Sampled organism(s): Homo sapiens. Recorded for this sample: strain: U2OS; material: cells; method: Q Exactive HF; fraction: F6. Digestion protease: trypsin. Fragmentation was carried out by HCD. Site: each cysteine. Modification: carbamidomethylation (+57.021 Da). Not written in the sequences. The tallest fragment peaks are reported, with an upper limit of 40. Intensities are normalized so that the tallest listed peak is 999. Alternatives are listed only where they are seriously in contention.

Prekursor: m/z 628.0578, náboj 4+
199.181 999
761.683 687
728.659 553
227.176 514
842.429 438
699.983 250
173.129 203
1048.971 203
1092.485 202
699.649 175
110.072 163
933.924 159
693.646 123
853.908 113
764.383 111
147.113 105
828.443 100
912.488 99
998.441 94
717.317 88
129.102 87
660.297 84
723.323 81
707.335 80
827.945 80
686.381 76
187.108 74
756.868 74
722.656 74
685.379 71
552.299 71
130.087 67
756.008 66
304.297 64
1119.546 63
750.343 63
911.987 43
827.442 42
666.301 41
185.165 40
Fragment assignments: 147.113 = y1 +K, 707.335 = y11++, 756.868 = y12++ +V, 853.908 = y14++ +GH, 933.924 = y15++ +C, 998.441 = y16++ +E, 1048.971 = y17++ +T, 699.649 = y17+++, 1092.485 = y18++ +S, 728.659 = y18+++, 761.683 = y19+++ +V, 227.176 = b2 +LI, 129.102 = y1-H2O, 130.087 = y1-NH3, 199.181 = a2, 187.108 = int(VS), 110.072 = H immonium, 699.983 = y17+++ M+1
Candidate peptides: {"LIVSTECGHVFCSQCLRDSLK": "fairly high"}
Modifications: only the fixed ones
Formula: C105H173N31O34S3
Precursor error: +3.9 ppm
Intensity explained: 68%
From protein: E3 ubiquitin-protein ligase RNF4 (RNF4, P78317)
Protein positions: 148-168